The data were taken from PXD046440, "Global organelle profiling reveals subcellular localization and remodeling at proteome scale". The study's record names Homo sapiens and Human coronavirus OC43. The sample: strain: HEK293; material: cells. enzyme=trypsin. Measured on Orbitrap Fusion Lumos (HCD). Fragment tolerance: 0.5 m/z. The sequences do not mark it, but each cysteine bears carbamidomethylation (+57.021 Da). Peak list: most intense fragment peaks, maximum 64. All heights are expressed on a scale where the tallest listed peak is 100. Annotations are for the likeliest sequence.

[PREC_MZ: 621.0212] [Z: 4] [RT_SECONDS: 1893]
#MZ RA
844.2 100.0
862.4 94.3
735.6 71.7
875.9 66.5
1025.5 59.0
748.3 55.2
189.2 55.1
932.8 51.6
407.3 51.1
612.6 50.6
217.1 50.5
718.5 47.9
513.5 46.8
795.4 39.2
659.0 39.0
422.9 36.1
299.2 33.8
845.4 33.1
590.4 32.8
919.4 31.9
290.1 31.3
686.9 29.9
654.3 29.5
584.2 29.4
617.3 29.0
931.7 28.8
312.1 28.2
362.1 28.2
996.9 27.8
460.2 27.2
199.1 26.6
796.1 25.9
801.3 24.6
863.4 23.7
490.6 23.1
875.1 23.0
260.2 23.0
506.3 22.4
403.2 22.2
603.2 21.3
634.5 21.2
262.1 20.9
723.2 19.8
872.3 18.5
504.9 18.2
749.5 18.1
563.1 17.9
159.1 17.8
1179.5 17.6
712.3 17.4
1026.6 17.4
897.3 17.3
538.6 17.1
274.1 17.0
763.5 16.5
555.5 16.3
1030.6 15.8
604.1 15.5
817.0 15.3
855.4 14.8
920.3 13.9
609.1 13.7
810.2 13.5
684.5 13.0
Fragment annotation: 189.2 -> a2 | 217.1 -> b2 | 795.4 -> y13++ | 659.0 -> y10++ | 590.4 -> y9++ | 919.4 -> y7 | 584.2 -> y14+++ | 312.1 -> b3-H2O or y4++ | 362.1 -> y5++ | 996.9 -> y16++ | 460.2 -> y7++ | 199.1 -> b2-H2O | 723.2 -> y5 | 1179.5 -> y9 | 920.3 -> y7 13C
Candidate: DTICELCGESHPYPVTYHM[+15.9949]R (99%)
PTMs: oxidation on M19
Monoisotopic mass: 2480.0559 Da
Precursor error: -0.1 ppm
Matched intensity: 24%
Backbone bonds with an ion: 8 of 19
Measured neutral mass: 2480.056 Da
Stretches of unproven order: D1-T2, I3-C4, E5-L6, G8-S10, P12-Y13, P14-V15, T16-R20